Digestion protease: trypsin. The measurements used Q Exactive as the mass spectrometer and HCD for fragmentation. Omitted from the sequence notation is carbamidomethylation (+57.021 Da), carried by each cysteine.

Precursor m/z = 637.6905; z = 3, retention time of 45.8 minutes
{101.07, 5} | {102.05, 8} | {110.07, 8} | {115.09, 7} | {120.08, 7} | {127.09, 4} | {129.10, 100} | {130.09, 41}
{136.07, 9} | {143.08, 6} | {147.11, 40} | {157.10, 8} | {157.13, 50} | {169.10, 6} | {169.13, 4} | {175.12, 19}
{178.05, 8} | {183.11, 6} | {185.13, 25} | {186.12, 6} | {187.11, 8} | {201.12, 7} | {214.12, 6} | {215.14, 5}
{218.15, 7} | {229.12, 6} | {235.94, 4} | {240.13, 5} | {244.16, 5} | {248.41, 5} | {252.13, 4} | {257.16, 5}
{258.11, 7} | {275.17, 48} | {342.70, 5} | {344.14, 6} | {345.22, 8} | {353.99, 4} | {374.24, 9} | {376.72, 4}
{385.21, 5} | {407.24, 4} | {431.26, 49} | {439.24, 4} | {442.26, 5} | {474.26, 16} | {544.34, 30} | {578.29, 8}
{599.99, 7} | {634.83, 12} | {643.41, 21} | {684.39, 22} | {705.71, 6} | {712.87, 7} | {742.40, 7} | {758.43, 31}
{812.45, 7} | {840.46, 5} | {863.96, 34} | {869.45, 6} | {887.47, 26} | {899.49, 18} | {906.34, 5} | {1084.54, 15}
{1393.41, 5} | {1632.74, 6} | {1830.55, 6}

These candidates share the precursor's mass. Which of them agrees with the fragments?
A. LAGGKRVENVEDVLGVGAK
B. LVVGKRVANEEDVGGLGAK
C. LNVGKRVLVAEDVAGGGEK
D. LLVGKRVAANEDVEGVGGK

The answer is LAGGKRVENVEDVLGVGAK, option A.

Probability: 0.99
Ion assignments: 147.11 [y1], 218.15 [y2], 275.17 [y3], 374.24 [y4], 431.26 [y5], 544.34 [y6], 643.41 [y7], 758.43 [y8], 887.47 [y9], 863.96 [y17 2+], 899.49 [y18 2+], 599.99 [y18 3+], 185.13 [b2], 634.83 [b12 2+], 129.10 [y1-H2O], 130.09 [y1-NH3], 201.12 [y2-NH3], 257.16 [y3-H2O], 869.45 [y9-H2O], 157.13 [a2], 157.10 [internal GV], 186.12 [internal GK], 214.12 [internal NV], 229.12 [internal VE], 344.14 [internal VED], 385.21 [internal DVLG], 102.05 [imm(E)]